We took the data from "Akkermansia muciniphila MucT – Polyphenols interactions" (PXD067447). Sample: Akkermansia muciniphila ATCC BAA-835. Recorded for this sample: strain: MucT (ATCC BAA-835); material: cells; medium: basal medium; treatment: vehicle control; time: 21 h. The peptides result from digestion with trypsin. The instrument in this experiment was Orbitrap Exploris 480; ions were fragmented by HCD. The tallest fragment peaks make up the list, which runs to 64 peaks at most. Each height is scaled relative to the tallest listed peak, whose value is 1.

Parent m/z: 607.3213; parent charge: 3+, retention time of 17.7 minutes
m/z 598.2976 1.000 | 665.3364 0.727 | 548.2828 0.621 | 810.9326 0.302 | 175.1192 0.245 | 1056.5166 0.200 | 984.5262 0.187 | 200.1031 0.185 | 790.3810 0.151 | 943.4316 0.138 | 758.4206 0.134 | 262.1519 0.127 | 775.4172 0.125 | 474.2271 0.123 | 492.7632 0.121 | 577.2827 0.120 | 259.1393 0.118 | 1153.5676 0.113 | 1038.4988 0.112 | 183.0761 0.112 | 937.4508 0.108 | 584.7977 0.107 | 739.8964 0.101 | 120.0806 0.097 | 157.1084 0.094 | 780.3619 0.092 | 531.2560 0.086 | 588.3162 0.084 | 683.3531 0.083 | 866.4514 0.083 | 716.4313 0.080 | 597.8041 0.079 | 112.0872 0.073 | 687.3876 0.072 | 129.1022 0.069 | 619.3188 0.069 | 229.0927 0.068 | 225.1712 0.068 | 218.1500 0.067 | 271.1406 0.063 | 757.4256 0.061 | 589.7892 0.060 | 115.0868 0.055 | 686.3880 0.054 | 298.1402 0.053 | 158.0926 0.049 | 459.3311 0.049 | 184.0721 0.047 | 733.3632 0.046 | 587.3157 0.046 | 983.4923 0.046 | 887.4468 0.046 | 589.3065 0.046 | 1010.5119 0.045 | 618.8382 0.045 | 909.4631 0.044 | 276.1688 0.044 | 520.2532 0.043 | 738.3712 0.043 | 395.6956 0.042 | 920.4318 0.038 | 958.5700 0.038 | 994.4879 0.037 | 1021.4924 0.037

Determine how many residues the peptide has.
17 residues long.

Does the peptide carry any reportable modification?
No modification to report.

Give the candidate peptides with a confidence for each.
1) AQAALEDYNKAADLKAK (0.90)

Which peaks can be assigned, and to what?
y1-H2O at 129.1022, b2-NH3 at 183.0761, b2 at 200.1031, y2 at 218.1500, b3 at 271.1406, y4 at 459.3311, y11^2 at 618.8382, y12^2 at 683.3531, y7 at 716.4313, y13^2 at 739.8964, y14^2 at 775.4172, y15^2 at 810.9326, y16-NH3^2 at 866.4514, y9 at 958.5700
Probably mixed in: RLYDANGFTR, 2+, precursor 606.81. Ions: y1 at 175.1192, y2 at 276.1688, b4 at 548.2828, b5 at 619.3188, y6 at 665.3364, b6 at 733.3632, y7 at 780.3619, b7 at 790.3810, b8 at 937.4508, y8 at 943.4316, b9 at 1038.4988, y9 at 1056.5166